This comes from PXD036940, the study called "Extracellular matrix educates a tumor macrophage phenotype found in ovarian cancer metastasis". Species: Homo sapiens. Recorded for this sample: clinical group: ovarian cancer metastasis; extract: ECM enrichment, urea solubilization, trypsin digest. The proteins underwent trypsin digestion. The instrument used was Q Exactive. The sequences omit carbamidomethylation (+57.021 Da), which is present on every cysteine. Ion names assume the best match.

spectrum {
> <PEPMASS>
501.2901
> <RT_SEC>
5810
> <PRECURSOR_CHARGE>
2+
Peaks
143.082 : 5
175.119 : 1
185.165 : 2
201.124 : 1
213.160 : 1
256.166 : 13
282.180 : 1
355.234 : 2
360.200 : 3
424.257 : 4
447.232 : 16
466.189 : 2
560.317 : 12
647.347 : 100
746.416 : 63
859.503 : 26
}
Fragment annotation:
* 175.119 = y1 +R
* 360.200 = y4 +AGG
* 447.232 = y5 +S
* 560.317 = y6 +L
* 647.347 = y7 +S
* 746.416 = y8 +V
* 859.503 = y9 +L
* 143.082 = b1 +[+43.0058]-V
* 256.166 = b2 +L
* 355.234 = b3 +V
* 424.257 = b4-H2O
* 185.165 = int LV-CO
* 201.124 = int SL
* 213.160 = int LV
Top candidate: [+43.0058]-VLVSLSAGGR
Conf.: probable
Modified residues: carbamylation on the N-terminus
Monoisotopic mass: 1000.5665 Da
Intensity explained: 99%
Cleavages seen: 7 of 9
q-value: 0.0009